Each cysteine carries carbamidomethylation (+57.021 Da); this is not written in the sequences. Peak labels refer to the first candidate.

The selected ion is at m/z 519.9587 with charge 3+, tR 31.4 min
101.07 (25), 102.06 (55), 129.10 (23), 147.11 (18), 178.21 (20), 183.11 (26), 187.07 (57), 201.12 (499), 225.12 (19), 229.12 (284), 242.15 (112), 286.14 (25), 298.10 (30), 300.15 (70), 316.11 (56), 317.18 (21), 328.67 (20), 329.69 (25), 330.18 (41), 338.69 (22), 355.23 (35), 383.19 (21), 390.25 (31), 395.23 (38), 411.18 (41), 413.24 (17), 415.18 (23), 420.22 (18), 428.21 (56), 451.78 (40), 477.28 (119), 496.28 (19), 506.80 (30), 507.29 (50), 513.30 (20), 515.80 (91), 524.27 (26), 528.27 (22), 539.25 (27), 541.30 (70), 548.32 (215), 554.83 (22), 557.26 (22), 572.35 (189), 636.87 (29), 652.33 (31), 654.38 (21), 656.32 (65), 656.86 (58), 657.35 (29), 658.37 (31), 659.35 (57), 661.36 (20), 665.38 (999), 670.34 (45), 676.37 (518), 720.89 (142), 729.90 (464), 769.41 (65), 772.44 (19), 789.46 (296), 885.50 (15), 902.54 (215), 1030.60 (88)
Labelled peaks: {"Imm-Q": 101.07, "Imm-E": 102.06, "y1-H2O": 129.10, "y1": 147.11, "EG internal": 187.07, "a2": 201.12, "b2": 229.12, "LQ internal": 242.15, "b3": 286.14, "EGE-H2O internal": 298.10, "GEL internal": 300.15, "EGE internal": 316.11, "y6-H2O++": 329.69, "y6-NH3++": 330.18, "y6++": 338.69, "LQL internal": 355.23, "y3": 390.25, "y7++": 395.23, "b4": 415.18, "GELQ internal": 428.21, "y8++": 451.78, "y4": 477.28, "y9-H2O++": 506.80, "y9-NH3++": 507.29, "y9++": 515.80, "b5": 528.27, "y5": 548.32, "y10++": 572.35, "y11++": 636.87, "b6": 656.32, "y12-NH3++": 656.86, "y6-H2O": 658.37, "y6-NH3": 659.35, "y12++": 665.38, "y6": 676.37, "y13-H2O++": 720.89, "y13++": 729.90, "b7": 769.41, "y7-NH3": 772.44, "y7": 789.46, "y8": 902.54, "y9": 1030.60}
Best hit: VEGELQLIQASSRK
Probability: 0.99
Calculated monoisotopic mass: 1556.8522 Da | Error: +1.3 ppm | Share of listed intensity explained: 90% | Cleavages seen: 12 of 13 | Order not fixed by the main ion series: S12-R13

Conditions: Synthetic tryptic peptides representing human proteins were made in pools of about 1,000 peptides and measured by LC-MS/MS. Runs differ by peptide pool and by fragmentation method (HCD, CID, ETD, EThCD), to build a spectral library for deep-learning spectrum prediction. Recorded for this sample: run type: standard; material: synthetic tryptic peptide pool. Fragment spectra were generated by HCD and measured on Orbitrap Fusion ETD. No biological sample was used; the peptides were synthesised.